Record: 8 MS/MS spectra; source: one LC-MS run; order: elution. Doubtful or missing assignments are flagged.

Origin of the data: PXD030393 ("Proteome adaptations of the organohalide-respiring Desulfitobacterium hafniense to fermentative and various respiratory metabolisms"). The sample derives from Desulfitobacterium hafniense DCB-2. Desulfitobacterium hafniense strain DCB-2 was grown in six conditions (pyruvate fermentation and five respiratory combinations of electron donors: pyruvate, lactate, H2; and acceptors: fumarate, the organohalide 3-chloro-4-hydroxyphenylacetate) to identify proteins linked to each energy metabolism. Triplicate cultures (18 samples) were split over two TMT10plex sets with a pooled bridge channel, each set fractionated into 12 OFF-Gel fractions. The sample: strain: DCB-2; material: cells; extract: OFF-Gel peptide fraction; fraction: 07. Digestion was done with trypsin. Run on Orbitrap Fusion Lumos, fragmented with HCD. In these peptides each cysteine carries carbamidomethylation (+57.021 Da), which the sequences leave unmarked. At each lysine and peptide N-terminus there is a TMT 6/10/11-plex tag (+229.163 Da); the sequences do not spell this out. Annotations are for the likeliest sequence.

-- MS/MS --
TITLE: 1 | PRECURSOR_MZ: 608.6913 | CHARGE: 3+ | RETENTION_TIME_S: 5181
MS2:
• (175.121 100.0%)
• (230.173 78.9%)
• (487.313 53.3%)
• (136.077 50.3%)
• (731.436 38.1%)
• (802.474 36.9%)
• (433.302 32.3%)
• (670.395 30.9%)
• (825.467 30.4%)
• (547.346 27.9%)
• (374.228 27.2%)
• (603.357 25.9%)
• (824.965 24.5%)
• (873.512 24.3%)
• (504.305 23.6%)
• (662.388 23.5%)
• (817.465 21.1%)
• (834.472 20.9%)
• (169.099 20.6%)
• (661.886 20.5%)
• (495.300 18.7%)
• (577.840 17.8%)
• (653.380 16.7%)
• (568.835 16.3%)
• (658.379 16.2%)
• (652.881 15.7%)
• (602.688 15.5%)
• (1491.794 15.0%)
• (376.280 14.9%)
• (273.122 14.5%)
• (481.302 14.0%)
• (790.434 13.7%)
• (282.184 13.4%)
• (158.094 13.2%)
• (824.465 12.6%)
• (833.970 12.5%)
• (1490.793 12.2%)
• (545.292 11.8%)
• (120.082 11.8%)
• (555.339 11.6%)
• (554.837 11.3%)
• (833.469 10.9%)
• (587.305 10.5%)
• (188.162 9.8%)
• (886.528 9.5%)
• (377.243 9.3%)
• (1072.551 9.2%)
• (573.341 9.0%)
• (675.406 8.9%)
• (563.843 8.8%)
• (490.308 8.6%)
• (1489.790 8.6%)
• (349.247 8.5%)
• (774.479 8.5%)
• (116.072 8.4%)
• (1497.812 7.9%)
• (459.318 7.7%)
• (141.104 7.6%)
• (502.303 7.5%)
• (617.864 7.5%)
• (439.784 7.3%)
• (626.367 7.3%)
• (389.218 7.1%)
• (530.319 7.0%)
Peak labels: none made
Possible peptides: not identified

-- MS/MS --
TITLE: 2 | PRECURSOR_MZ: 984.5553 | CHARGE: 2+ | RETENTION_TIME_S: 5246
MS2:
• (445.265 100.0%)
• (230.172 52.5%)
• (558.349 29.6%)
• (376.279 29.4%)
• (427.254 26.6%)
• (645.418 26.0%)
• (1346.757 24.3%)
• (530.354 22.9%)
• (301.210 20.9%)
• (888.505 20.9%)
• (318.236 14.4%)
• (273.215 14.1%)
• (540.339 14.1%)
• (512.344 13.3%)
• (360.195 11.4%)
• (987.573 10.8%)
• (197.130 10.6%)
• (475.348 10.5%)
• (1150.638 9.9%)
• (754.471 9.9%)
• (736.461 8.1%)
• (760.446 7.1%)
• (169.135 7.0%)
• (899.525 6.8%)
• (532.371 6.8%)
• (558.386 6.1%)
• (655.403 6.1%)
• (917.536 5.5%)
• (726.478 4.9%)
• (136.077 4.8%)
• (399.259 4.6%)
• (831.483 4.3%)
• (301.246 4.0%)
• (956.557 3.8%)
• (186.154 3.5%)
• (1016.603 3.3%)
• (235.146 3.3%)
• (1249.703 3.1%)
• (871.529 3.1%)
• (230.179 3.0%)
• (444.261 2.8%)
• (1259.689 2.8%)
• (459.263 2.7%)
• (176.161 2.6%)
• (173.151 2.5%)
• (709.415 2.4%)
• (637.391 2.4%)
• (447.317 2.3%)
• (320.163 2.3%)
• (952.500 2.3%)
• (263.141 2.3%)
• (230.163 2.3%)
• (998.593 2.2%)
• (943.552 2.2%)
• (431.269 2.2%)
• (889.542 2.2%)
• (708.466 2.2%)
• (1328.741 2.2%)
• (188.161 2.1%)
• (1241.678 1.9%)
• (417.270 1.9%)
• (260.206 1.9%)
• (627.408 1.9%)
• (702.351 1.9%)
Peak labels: none made
Possible peptides: unknown

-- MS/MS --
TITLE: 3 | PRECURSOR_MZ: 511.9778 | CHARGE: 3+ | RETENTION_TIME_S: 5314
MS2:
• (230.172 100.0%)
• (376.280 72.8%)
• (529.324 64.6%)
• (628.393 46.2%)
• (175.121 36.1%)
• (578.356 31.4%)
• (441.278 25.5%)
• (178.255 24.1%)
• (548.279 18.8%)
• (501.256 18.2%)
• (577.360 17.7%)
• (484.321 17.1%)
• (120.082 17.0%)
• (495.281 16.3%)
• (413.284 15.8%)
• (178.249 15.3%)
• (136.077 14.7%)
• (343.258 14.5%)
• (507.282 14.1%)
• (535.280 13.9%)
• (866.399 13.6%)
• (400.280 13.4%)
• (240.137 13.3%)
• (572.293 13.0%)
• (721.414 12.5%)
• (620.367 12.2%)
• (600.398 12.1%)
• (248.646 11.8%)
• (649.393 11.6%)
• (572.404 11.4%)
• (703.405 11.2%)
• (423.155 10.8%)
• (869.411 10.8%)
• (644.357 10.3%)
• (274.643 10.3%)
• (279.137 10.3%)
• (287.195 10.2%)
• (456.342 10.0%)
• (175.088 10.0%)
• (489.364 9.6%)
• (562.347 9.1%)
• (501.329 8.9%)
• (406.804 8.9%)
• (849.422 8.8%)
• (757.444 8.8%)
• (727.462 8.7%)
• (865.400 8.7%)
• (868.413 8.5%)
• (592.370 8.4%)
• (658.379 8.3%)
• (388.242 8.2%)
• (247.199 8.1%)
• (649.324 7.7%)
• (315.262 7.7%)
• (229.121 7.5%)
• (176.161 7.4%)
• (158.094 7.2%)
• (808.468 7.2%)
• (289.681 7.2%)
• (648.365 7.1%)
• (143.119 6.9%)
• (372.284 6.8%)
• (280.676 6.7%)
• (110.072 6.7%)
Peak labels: 376.280 (y1 +K) | 578.356 (y2 +W[+15.9949]) | 289.681 (y2++) | 649.393 (y3 +A) | 287.195 (b1 +G) | 400.280 (b2 +I) | 529.324 (b3 +E) | 628.393 (b4 +V) | 727.462 (b5 +V) | 372.284 (a2) | 501.329 (a3) | 600.398 (a4) | 441.278 (IEVV internal) | 230.172 (intact tag)
Possible peptides:
* GIEVVGTAW[+15.9949]K, 0.90
Molecular formula: C65[13C]8H118N14[15N]2O19; Calculated mass: 1532.8968 Da; Error: +9.6 ppm; Backbone bonds with an ion: 8 of 9; Source protein: Corrinoid protein DSY3155 (DSY3155, Q24SP8); Species: Desulfitobacterium hafniense; Order not fixed by the main ion series: G6-T7

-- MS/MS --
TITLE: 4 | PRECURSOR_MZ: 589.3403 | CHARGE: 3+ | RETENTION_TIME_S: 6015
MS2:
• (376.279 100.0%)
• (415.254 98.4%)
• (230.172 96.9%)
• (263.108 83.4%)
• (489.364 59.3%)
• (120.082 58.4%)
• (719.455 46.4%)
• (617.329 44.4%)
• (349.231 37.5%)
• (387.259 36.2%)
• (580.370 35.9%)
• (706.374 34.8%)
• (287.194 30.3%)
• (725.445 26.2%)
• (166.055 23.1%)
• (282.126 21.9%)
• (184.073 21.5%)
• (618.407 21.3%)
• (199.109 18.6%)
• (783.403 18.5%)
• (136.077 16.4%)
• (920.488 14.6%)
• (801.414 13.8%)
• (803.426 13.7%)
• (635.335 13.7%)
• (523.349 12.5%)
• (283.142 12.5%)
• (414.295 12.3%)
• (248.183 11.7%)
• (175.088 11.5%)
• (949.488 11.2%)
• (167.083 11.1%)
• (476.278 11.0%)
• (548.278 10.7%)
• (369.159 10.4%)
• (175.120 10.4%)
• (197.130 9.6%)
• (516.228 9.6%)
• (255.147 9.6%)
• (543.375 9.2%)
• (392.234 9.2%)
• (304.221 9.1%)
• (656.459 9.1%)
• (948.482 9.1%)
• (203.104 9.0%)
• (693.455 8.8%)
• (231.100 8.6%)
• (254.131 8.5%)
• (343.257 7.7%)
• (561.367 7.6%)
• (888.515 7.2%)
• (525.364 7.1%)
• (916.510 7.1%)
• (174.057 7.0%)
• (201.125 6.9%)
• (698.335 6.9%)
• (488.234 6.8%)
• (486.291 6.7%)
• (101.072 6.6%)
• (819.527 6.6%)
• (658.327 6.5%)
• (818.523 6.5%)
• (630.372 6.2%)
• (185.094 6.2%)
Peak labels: 376.279 (y1 +K) | 489.364 (y2 +I) | 618.407 (y3 +E) | 719.455 (y4 +T) | 818.523 (y5 +V) | 287.194 (b1 +G) | 415.254 (b2 +Q) | 617.329 (b3 +W[+15.9949]) | 801.414 (b5 +PS) | 948.482 (b6 +F) | 783.403 (b5-H2O) | 387.259 (a2) | 920.488 (a6) | 167.083 (PS-H2O internal) | 185.094 (PS internal) | 201.125 (VT internal) | 203.104 (TE-CO internal) | 231.100 (TE internal) | 101.072 (immonium Q) | 120.082 (immonium F) | 230.172 (intact tag) | 819.527 (y5 isotope)
Possible peptides:
* GQW[+15.9949]PSFVTEIK, 0.75

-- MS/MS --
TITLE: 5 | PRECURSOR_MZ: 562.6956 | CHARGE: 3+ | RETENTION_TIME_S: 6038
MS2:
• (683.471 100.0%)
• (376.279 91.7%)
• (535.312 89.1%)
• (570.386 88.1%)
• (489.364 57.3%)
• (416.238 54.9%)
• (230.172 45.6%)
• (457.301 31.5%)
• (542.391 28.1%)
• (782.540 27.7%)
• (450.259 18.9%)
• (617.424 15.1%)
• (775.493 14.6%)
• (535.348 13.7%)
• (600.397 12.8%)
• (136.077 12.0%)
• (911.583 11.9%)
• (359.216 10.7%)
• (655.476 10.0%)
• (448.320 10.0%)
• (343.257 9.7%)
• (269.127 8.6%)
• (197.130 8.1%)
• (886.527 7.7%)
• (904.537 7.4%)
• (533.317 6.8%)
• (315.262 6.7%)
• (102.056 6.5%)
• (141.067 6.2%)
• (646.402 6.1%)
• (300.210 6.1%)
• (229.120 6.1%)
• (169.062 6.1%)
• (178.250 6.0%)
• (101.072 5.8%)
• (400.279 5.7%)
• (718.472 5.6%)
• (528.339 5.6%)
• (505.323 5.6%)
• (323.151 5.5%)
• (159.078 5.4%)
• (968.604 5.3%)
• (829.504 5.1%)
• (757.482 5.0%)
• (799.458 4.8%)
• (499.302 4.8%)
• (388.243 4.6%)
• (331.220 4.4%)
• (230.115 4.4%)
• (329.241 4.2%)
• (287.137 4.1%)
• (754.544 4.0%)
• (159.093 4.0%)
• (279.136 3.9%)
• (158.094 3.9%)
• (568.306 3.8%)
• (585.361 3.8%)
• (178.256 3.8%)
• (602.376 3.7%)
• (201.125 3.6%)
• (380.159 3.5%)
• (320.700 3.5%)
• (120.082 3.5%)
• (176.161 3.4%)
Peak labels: 376.279 (y1 +K) | 489.364 (y2 +I) | 617.424 (y3 +Q) | 718.472 (y4 +T) | 775.493 (y5 +G) | 904.537 (y6 +E) | 343.257 (b1 +I) | 400.279 (b2 +G) | 457.301 (b3 +G) | 570.386 (b4 +I) | 683.471 (b5 +L) | 782.540 (b6 +V) | 911.583 (b7 +E) | 968.604 (b8 +G) | 600.397 (y3-NH3) | 757.482 (y5-H2O) | 886.527 (y6-H2O) | 315.262 (a1) | 542.391 (a4) | 655.476 (a5) | 754.544 (a6) | 141.067 (GT-H2O internal) | 159.078 (GT internal) | 201.125 (VE-CO internal) | 229.120 (VE internal) | 230.115 (TQ internal) | 269.127 (GTQ-H2O internal) | 287.137 (GTQ internal) | 101.072 (immonium Q) | 102.056 (immonium E) | 230.172 (intact tag)
Possible peptides:
* IGGILVEGTQIK, 0.99
Molecular formula: C71[13C]8H138N16[15N]2O21; Calculated mass: 1685.0493 Da; Error: +9.3 ppm; Backbone bonds with an ion: 11 of 11; Source protein: Amidohydrolase (Dhaf_1389, B8G2C7); Species: Desulfitobacterium hafniense; Order not fixed by the main ion series: none

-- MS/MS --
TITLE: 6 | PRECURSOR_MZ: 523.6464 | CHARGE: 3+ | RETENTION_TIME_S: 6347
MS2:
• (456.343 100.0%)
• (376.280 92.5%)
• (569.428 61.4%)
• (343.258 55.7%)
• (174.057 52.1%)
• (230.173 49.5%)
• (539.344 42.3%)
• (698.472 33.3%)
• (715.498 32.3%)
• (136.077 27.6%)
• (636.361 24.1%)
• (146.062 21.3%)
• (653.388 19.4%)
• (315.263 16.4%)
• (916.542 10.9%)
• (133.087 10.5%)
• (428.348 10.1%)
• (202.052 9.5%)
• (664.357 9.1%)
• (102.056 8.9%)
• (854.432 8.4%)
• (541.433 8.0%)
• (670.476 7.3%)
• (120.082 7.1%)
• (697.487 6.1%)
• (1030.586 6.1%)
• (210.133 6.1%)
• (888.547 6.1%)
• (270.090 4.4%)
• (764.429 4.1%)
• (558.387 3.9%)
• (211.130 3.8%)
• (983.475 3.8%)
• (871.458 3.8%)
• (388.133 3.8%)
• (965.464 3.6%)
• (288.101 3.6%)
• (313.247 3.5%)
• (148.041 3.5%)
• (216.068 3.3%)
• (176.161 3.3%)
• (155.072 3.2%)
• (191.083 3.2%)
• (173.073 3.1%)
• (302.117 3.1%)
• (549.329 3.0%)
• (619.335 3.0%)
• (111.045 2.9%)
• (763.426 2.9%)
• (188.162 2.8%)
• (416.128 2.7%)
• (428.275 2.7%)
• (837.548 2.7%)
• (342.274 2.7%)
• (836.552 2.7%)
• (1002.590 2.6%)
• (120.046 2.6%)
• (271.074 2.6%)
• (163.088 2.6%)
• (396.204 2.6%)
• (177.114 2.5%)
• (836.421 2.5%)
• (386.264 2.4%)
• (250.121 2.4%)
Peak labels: 376.280 (y1 +K) | 539.344 (y2 +Y) | 653.388 (y3 +N) | 871.458 (y4 +W[+31.9898]) | 343.258 (b1 +L) | 456.343 (b2 +L) | 569.428 (b3 +L) | 698.472 (b4 +E) | 916.542 (b5 +W[+31.9898]) | 1030.586 (b6 +N) | 636.361 (y3-NH3) | 854.432 (y4-NH3) | 983.475 (y5-NH3) | 315.263 (a1) | 428.348 (a2) | 541.433 (a3) | 670.476 (a4) | 888.547 (a5) | 1002.590 (a6) | 102.056 (immonium E) | 136.077 (immonium Y) | 230.173 (intact tag)
Possible peptides:
* LLLEW[+31.9898]NYK, 0.90
Molecular formula: C69[13C]8H119N13[15N]2O19; Calculated mass: 1567.9016 Da; Error: +10.1 ppm; Backbone bonds with an ion: 7 of 7; Source protein: Trigger factor domain protein (Dhaf_0732, B8FW10); Species: Desulfitobacterium hafniense; Order not fixed by the main ion series: none

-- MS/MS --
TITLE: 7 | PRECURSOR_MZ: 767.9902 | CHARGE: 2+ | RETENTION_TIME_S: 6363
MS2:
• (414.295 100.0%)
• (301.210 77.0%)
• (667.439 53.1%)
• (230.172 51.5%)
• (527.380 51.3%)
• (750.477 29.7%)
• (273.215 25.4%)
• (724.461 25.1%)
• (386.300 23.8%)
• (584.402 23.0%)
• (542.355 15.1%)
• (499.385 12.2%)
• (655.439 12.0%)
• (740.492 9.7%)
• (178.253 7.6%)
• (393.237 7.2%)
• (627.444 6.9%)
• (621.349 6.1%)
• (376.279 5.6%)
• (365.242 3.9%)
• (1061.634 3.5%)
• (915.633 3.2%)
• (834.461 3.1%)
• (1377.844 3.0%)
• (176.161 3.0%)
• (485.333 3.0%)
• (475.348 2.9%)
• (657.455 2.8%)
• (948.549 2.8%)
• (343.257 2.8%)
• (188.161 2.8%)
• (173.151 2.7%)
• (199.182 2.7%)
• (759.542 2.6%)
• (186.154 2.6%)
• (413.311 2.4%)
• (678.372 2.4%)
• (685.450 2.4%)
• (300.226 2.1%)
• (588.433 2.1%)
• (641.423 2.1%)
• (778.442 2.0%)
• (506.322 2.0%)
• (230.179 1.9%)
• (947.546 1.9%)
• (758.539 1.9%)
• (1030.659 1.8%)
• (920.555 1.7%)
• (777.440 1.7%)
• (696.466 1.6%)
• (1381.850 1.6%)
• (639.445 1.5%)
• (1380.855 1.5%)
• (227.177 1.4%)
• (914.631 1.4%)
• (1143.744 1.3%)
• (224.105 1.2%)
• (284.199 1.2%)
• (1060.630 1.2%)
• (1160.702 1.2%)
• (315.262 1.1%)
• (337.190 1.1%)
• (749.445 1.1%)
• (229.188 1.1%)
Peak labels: 376.279 (y1 +K) | 475.348 (y2 +V) | 588.433 (y3 +L) | 758.539 (y5 +GL) | 914.631 (y7 +GV) | 393.237 (b1 +Y) | 506.322 (b2 +I) | 621.349 (b3 +D) | 678.372 (b4 +G) | 777.440 (b5 +V) | 834.461 (b6 +G) | 947.546 (b7 +L) | 1060.630 (b8 +L) | 365.242 (a1) | 749.445 (a5) | 230.172 (intact tag)
Possible peptides:
* YIDGVGLLVK, 0.90
Molecular formula: C67[13C]8H125N13[15N]2O18; Calculated mass: 1533.9536 Da; Error: +8.0 ppm; Backbone bonds with an ion: 9 of 9; Source protein: Extracellular solute-binding protein family 3 (Dhaf_1043, B8FZM9); Species: Desulfitobacterium hafniense; Order not fixed by the main ion series: none

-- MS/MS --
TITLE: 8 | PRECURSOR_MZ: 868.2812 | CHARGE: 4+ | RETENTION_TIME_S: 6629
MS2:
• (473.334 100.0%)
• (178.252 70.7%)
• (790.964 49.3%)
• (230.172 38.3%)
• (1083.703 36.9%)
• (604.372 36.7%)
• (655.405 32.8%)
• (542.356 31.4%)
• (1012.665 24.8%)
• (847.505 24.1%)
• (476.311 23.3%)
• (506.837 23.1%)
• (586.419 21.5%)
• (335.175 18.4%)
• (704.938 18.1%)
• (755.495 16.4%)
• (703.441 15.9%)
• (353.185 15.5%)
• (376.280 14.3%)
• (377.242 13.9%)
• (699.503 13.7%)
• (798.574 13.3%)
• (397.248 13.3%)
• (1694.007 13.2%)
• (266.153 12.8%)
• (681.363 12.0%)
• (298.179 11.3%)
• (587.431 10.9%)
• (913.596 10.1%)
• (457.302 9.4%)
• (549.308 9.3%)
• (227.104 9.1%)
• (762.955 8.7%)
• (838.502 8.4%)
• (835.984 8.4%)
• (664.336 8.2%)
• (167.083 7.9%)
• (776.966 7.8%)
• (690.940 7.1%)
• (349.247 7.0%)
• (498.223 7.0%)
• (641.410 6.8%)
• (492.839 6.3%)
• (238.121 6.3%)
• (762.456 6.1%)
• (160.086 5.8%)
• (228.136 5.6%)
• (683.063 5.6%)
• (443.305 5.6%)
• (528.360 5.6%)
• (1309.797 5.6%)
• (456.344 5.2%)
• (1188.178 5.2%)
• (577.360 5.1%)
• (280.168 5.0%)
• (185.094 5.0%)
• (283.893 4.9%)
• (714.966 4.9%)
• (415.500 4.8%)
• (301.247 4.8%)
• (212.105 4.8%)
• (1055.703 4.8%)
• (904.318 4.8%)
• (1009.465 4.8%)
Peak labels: 376.280 (y1 +K) | 473.334 (y2 +P) | 586.419 (y3 +I) | 699.503 (y4 +I) | 798.574 (y5 +V) | 587.431 (b1 +K) | 913.596 (b5) | 457.302 (b5++) | 1012.665 (b6 +V) | 506.837 (b6++) | 1083.703 (b7 +A) | 542.356 (b7++) | 1309.797 (b9 +PE) | 655.405 (b9++) | 704.938 (b10++ +V) | 762.456 (b11++ +N[+0.9840]) | 790.964 (b12++ +G) | 1694.007 (b13 +L) | 847.505 (b13++) | 838.502 (b13-H2O++) | 1055.703 (a7) | 167.083 (PS-H2O internal) | 185.094 (PS internal) | 212.105 (NP internal) | 227.104 (PE internal) | 228.136 (GAV internal) | 266.153 (PPA internal) | 280.168 (PSL-H2O internal) | 298.179 (PSL internal) | 353.185 (PPAS internal) | 397.248 (PSLV internal) | 498.223 (PEVN[+0.9840]G internal) | 230.172 (intact tag) | 762.955 (b11++ isotope)
Possible peptides:
* KTPGAVAPEVN[+0.9840]GLPPASITNPSLVIIPK picked at isotope +1, 0.90
Molecular formula: C151[13C]12H273N34[15N]3O44; Calculated mass: 3468.0576 Da; Backbone bonds with an ion: 14 of 27; Source protein: 4Fe-4S ferredoxin iron-sulfur binding domain protein (Dhaf_3360, B8G2M8); Species: Desulfitobacterium hafniense; Order not fixed by the main ion series: T2-A5, P8-E9, P14-L23